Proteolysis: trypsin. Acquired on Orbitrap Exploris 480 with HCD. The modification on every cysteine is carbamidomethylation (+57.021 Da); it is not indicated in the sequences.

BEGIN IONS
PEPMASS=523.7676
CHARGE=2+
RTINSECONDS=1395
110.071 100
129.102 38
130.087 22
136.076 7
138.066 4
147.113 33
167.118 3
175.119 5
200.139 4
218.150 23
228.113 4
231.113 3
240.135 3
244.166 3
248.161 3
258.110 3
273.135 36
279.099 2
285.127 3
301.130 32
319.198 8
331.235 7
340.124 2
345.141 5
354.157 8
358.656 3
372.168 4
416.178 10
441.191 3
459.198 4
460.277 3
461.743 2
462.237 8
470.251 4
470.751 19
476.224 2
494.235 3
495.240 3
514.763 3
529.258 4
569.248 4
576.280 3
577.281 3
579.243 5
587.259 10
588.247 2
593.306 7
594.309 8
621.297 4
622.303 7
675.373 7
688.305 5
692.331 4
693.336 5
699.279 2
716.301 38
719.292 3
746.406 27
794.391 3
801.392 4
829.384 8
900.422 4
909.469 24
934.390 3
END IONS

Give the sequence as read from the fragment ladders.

Precursor m/z 523.7676, charge 2+, neutral mass 1045.521 Da.

y-ion series, C-terminus onward, starting at 19.018 (water plus a proton):
y1 147.113: +128.095 = K
y2 218.150: +71.037 = A
y3 331.235: +113.085 = L/I
y4 460.277: +129.042 = E
y6 675.373: +215.096 = a gap (could be N + T, or Q + S, in either order)
y7 746.406: +71.033 = A
y8 909.469: +163.063 = Y
MH+ minus the last y ion: 137.06 = H

b-ion ladder, read starting at the N-terminus, from a single proton (1.007):
b2 301.130: +300.123 = a gap (could be H + Y, or N + W, in either order)
b3 372.168: +71.038 = A
b4 459.198: +87.030 = S
b5 587.259: +128.061 = Q
b6 716.301: +129.042 = E
b7 829.384: +113.083 = L/I
b8 900.422: +71.038 = A
Last b -> MH+ - H2O (whole peptide): 128.10 = K

Record: peptide HYASQEIAK, matched; mass 1045.519 Da, calculated. These steps cannot tell L from I.

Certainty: confident
Explained peaks: y1 at 147.113, y2 at 218.150, y3 at 331.235, y4 at 460.277, y6 at 675.373, y7 at 746.406, y8 at 909.469, b2 at 301.130, b3 at 372.168, b4 at 459.198, b5 at 587.259, b6 at 716.301, b6^2 at 358.656, b7 at 829.384, b8 at 900.422, y1-H2O at 129.102, y1-NH3 at 130.087, y2-H2O at 200.139, b3-H2O at 354.157, b4-H2O at 441.191, b5-H2O at 569.248, b5-H2O^2 at 285.127, b6-NH3 at 699.279, a2 at 273.135, a6 at 688.305, a7 at 801.392, p-H2O^2 at 514.763, int(QE) at 258.110, int(SQE) at 345.141, int(ASQE) at 416.178, imm H at 110.071, imm Y at 136.076